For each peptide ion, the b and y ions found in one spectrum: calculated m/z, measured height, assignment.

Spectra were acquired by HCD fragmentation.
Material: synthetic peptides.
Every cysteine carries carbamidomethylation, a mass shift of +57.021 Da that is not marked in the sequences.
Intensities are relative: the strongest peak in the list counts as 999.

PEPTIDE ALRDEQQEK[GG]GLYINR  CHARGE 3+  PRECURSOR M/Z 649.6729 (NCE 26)
175.119	50	y1
185.128	10	b2
289.162	110	y2
341.230	30	b3
357.182	30	b6(2+)
402.246	170	y3
421.212	60	b7(2+)
456.257	50	b4
485.733	50	b8(2+)
489.280	180	y7(2+)
553.801	30	y8(2+)
565.309	420	y4
585.299	100	b5
606.802	270	b9(2+)
617.831	50	y9(2+)
635.313	90	b10(2+)
678.393	200	y5
691.855	120	b11(2+)
713.358	280	b6
735.415	999	y6
746.381	20	y11(2+)
773.386	60	b12(2+)
829.928	30	b13(2+)
841.416	240	b7
881.945	40	y13(2+)
970.459	340	b8
977.553	230	y7
1106.595	100	y8

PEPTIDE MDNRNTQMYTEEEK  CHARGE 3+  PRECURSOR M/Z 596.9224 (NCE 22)
147.113	48	y1
247.075	143	b2
276.155	95	y2
318.148	24	y5(2+)
366.658	166	b6(2+)
399.679	190	y6(2+)
405.198	48	y3
430.688	690	b7(2+)
465.200	143	y7(2+)
496.208	285	b8(2+)
529.229	48	y8(2+)
534.241	166	y4
577.740	95	b9(2+)
579.753	48	y9(2+)
628.263	48	b10(2+)
631.262	95	b5
635.288	666	y5
732.309	143	b6
757.306	48	b12(2+)
771.846	452	y12(2+)
798.352	951	y6
821.827	48	b13(2+)
829.360	738	y13(2+)
860.368	380	b7
929.392	999	y7
991.408	166	b8
1057.451	71	y8

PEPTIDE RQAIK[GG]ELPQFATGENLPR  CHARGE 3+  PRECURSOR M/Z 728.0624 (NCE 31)
175.119	50	y1
272.172	160	y2
285.167	40	b2
356.204	90	b3
385.256	30	y3
393.709	20	y7(2+)
420.738	110	b6(2+)
469.288	500	b4
477.280	180	b7(2+)
499.299	140	y4
525.806	110	b8(2+)
589.836	190	b9(2+)
615.317	629	y11(2+)
628.341	90	y5
663.370	190	b10(2+)
671.859	50	y12(2+)
685.363	509	y6
698.888	130	b11(2+)
711.426	140	b5
749.412	30	b12(2+)
786.410	769	y7
840.469	569	b6
857.448	899	y8
953.553	999	b7
1004.516	959	y9
1132.575	240	y10
1178.664	70	b9
1229.627	729	y11
1342.711	20	y12

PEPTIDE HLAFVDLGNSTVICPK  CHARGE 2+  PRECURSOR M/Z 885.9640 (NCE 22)
244.166	280	y2
251.150	839	b2
322.187	210	b3
404.196	380	y3
469.256	240	b4
517.280	120	y4
568.324	350	b5
616.349	40	y5
683.351	290	b6
684.370	40	b13(2+)
717.396	30	y6
796.435	270	b7
804.428	30	y7
817.435	100	y15(2+)
853.457	190	b8
918.471	70	y8
975.493	410	y9
1054.532	30	b10
1088.577	290	y10
1203.604	480	y11
1254.648	120	b12
1302.672	230	y12
1367.732	320	b13
1449.741	350	y13
1520.778	999	y14
1527.762	210	b14

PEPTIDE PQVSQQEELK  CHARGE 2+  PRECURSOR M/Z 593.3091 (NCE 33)
147.113	150	y1
226.119	999	b2
260.197	180	y2
325.187	230	b3
389.239	60	y3
412.219	30	b4
431.219	10	y7(2+)
518.282	80	y4
540.278	40	b5
544.783	20	y9(2+)
646.341	80	y5
668.336	40	b6
774.399	60	y6
797.379	40	b7
861.431	470	y7
926.421	60	b8
960.500	589	y8
1039.505	10	b9
1088.558	130	y9

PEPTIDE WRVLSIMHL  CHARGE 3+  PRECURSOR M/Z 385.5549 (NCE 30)
132.102	60	y1
221.632	30	b3(2+)
269.161	999	y2
343.188	629	b2
400.201	480	y3
442.256	480	b3
484.789	200	y8(2+)
513.285	150	y4
555.340	180	b4
600.317	330	y5
642.372	160	b5
713.401	40	y6

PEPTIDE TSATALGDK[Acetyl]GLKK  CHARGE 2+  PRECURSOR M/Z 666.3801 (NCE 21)
147.113	300	y1
189.087	80	b2
260.124	70	b3
275.208	180	y2
361.172	90	b4
432.209	240	b5
445.313	60	y4
536.822	240	y10(2+)
545.293	400	b6
572.340	529	y11(2+)
615.419	879	y5
615.856	210	y12(2+)
717.341	699	b8
787.467	999	y7
900.551	699	y8
971.588	320	y9
1057.552	110	b11
1072.636	110	y10
1143.673	60	y11
1185.647	110	b12

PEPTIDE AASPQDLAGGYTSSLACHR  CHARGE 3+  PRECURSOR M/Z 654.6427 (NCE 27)
143.081	262	b2
175.119	119	y1
230.114	214	b3
272.126	24	y4(2+)
312.178	48	y2
328.668	48	y5(2+)
372.185	95	y6(2+)
415.701	95	y7(2+)
466.224	143	y8(2+)
472.209	167	y3
543.246	357	y4
604.777	381	y11(2+)
640.296	428	y12(2+)
656.330	167	y5
683.336	48	b7
696.838	214	y13(2+)
743.362	167	y6
754.352	619	y14(2+)
818.381	214	y15(2+)
830.394	262	y7
866.907	999	y16(2+)
868.416	48	b10
910.423	214	y17(2+)
931.441	119	y8
945.942	24	y18(2+)
1151.526	48	y10
1208.548	71	y11
1279.585	48	y12